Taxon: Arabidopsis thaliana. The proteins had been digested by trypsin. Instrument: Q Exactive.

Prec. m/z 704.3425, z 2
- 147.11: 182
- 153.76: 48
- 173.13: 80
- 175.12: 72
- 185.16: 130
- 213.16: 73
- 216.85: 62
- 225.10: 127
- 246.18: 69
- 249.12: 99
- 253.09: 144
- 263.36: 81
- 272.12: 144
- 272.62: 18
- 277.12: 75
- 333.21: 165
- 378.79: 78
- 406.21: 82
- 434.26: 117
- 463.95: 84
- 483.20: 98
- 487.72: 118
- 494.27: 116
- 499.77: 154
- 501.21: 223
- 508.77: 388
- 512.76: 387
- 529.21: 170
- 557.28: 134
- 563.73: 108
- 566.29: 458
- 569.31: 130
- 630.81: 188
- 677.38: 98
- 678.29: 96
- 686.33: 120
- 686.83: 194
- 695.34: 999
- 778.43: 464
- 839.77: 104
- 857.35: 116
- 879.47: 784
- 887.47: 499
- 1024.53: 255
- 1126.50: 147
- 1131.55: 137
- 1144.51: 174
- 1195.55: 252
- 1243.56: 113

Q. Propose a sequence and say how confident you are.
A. FEDHTTSGVTSVK - very high

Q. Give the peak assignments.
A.
  147.11 y1
  225.10 DH-CO internal
  246.18 y2
  249.12 a2
  253.09 DH internal
  277.12 b2
  333.21 y3
  434.26 y4
  487.72 b9(2+)
  499.77 y10-H2O(2+)
  501.21 a4
  508.77 y10(2+)
  529.21 b4
  557.28 y11-H2O(2+)
  566.29 y11(2+)
  630.81 y12(2+)
  677.38 y7
  695.34 precursor-H2O(2+)
  778.43 y8
  857.35 b8-H2O
  879.47 y9
  1131.55 y11
  1144.51 b11-H2O
  1243.56 b12-H2O